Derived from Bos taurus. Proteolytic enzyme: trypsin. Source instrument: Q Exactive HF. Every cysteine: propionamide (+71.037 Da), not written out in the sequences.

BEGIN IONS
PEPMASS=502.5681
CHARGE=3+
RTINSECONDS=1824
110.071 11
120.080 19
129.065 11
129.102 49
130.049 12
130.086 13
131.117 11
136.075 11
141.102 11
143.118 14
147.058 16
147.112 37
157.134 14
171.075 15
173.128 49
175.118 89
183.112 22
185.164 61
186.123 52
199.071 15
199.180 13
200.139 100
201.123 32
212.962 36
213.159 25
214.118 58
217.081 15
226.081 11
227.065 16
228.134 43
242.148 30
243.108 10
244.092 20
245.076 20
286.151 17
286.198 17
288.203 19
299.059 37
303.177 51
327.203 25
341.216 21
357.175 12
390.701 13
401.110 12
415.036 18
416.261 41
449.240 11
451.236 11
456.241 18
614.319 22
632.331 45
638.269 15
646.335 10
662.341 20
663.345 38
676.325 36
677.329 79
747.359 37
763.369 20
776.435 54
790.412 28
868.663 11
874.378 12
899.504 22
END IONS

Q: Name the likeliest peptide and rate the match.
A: VIQDCEDESIQR [very high, 99%]

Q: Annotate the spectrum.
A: 175.118 (y1); 185.164 (a2); 213.159 (b2); 286.151 (y2-NH3); 303.177 (y2); 341.216 (b3); 357.175 (int. IQD); 416.261 (y3); 456.241 (b4); 614.319 (y5-H2O); 632.331 (y5); 638.269 (y10-H2O^2); 747.359 (y6)

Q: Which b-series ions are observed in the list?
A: b2, b3 and b4.

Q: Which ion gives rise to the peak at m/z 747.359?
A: The ion observed at m/z 747.359 is y6. It represents the last 6 residues (DESIQR), charge 1+.

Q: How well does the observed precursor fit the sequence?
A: The expected m/z is 502.5682, making the error -0.2 ppm.